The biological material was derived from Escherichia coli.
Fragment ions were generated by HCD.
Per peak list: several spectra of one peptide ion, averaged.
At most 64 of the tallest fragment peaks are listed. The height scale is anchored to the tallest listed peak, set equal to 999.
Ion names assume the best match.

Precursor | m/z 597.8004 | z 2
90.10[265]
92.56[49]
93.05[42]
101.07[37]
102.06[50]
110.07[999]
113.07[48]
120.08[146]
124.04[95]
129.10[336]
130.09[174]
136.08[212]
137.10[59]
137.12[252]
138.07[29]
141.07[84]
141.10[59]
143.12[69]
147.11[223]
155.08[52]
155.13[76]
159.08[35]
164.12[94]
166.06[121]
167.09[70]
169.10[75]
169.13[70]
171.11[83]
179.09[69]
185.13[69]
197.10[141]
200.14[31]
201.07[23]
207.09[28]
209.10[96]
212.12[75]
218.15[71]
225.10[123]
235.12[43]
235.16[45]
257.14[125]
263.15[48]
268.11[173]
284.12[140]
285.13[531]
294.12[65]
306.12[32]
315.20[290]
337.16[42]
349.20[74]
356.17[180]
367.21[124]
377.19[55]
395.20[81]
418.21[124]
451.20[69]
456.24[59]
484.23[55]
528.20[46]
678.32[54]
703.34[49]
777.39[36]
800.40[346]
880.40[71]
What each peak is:
| m/z | ion |
|---|---|
| 147.11 | y1 +K |
| 218.15 | y2 +A |
| 315.20 | y3 +P |
| 418.21 | y4 +C |
| 703.34 | y7 +GEV |
| 800.40 | y8 +P |
| 171.11 | b2 +VA |
| 395.20 | b4 +SH |
| 678.32 | b7 +PGE |
| 777.39 | b8 +V |
| 880.40 | b9 +C |
| 129.10 | y1-H2O |
| 130.09 | y1-NH3 |
| 200.14 | y2-H2O |
| 377.19 | b4-H2O |
| 143.12 | a2 |
| 367.21 | a4 |
| 284.12 | int. PGE |
| 102.06 | imm(E) |
| 110.07 | imm(H) |
Leading candidate: VASHPGEVCPAK
Estimated confidence: 99%
Mods: none
Molecular formula: C51H83N15O16S
Intensity explained: 45%
From protein: Alkyl hydroperoxide reductase C (ahpC, P0AE08)